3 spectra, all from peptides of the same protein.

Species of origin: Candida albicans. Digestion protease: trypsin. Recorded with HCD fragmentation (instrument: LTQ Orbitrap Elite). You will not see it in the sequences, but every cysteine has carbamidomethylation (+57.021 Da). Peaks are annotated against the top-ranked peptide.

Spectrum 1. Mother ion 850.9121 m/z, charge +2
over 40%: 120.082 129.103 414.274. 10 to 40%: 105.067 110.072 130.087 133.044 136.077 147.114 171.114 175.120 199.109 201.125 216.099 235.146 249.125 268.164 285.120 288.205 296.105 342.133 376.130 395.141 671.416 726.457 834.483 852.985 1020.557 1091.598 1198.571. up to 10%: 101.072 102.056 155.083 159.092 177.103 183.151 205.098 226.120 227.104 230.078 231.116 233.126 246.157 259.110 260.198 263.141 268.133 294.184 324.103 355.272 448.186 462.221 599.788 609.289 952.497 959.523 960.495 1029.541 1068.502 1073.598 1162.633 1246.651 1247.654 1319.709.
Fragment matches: y1 147.114 | y2 260.198 | y4 414.274 | y7 671.416 | y8 834.483 | y9 1020.557 | y10 1091.598 | y11 1162.633 | b2 216.099 | b3 376.130 | y1-H2O 129.103 | y1-NH3 130.087 | internal CYA 395.141 | imm Q 101.072 | imm C(cam) 133.044 | imm Y 136.077 | imm W 159.092
Sequences that fit:
#1 SQCYAAWYGSIPGLK: 99%

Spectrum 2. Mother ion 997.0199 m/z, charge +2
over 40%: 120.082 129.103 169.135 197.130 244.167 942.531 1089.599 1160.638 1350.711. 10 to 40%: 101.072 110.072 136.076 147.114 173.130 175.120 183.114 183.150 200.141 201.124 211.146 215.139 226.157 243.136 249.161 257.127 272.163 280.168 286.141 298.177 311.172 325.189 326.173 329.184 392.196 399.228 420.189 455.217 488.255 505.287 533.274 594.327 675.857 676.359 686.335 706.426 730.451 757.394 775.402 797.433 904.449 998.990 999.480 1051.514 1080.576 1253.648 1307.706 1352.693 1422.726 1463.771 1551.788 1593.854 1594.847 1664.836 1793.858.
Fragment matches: y1 175.120 | y6 730.451 | y8 942.531 | y9 1089.599 | y10 1160.638 | y11 1307.706 | y12 1422.726 | y13 1551.788 | b2 200.141 | b3 329.184 | b6 686.335 | b8 904.449 | b9 1051.514 | b2-NH3 183.114 | b3-H2O 311.172 | imm F 120.082
Sequences that fit:
#1 AKELEDFAFPDTEVILR: 99%

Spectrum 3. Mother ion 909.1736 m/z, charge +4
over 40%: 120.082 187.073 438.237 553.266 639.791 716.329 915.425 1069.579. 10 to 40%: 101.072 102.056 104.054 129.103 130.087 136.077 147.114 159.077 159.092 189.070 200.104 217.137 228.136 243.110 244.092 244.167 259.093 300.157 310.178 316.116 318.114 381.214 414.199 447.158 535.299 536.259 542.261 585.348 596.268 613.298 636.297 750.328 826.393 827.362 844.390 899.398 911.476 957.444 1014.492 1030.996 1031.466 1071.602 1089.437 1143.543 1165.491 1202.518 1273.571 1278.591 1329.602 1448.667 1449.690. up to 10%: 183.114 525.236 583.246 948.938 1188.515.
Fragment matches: y1 147.114 | y2 310.178 | y3 381.214 | y4 438.237 | y5 553.266 | y6 716.329 | y7 844.390 | y8 915.425 | y9 1014.492 | y10 1143.543 | y12 1329.602 | b2 187.073 | b3 300.157 | b4 414.199 | b5 542.261 | b6 613.298 | b17(2+) 957.444 | y1-H2O 129.103 | y1-NH3 130.087 | y7-NH3 827.362 | y22-NH3(2+) 1273.571 | b5-NH3 525.236 | b6-NH3 596.268 | b16-NH3(2+) 899.398 | b17-NH3(2+) 948.938 | a2 159.077 | internal MG 189.070 | internal QA 200.104 | internal LN 228.136 | internal NQ 243.110 | internal N[Deamidated]GA 244.092 | internal EE 259.093 | internal GEE 316.116 | internal MGE 318.114 | internal MGEE 447.158 | imm Q 101.072 | imm E 102.056 | imm M 104.054 | imm F 120.082 | imm Y 136.077
Sequences that fit:
#1 DALNQALSEELDRDEDVFLMGEEVAQYN[Deamidated]GAYK: 99%

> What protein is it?
Pyruvate dehydrogenase E1 component subunit beta (PDB1, Q5A5V6).

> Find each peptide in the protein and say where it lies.
DALNQALSEELDRDEDVFLMGEEVAQYNGAYK (56-87), SQCYAAWYGSIPGLK (178-192), AKELEDFAFPDTEVILR (355-371).

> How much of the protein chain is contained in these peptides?
64 of 379 residues covered (17%).